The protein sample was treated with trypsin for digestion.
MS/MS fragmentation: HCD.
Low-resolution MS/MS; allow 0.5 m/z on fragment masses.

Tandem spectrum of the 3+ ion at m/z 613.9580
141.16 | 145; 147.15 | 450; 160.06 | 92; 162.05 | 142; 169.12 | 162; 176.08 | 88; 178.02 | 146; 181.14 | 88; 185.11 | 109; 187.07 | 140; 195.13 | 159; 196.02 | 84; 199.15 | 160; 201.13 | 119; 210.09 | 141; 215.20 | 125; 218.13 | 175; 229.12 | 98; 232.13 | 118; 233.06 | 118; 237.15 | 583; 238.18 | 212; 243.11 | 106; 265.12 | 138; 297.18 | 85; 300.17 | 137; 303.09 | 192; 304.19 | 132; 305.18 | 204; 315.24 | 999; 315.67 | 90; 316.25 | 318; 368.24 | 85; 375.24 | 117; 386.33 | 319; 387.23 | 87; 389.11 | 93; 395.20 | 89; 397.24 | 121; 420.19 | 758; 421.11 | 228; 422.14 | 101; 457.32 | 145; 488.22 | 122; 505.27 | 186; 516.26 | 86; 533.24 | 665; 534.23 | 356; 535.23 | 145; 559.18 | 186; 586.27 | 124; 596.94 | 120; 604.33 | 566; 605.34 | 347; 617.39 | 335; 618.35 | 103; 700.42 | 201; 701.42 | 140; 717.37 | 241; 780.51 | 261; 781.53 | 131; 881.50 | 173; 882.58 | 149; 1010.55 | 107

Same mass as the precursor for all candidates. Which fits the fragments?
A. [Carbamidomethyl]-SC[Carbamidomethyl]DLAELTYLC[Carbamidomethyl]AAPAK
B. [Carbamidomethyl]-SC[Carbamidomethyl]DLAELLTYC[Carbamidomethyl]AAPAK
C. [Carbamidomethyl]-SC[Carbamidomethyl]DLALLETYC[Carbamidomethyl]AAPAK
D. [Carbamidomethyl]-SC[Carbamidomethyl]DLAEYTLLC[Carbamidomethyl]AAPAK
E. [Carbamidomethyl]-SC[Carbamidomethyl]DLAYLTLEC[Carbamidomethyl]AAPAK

Final answer: C, [Carbamidomethyl]-SC[Carbamidomethyl]DLALLETYC[Carbamidomethyl]AAPAK. Per candidate, the matched b and y ions number 12 for A, 14 for B, 16 for C, 13 for D and 12 for E.

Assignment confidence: good
Peak assignments: y1 147.15, y2 218.13, b2 305.18, y3 315.24, y4 386.33, y4 iso1 387.23, b3 420.19, b3 iso1 421.11, y5 457.32, b4 533.24, b5-H2O 586.27, b5 604.33, y6 617.39, y6 iso1 618.35, b6 717.37, y7 780.51, y7 iso1 781.53, y8 881.50, y9 1010.55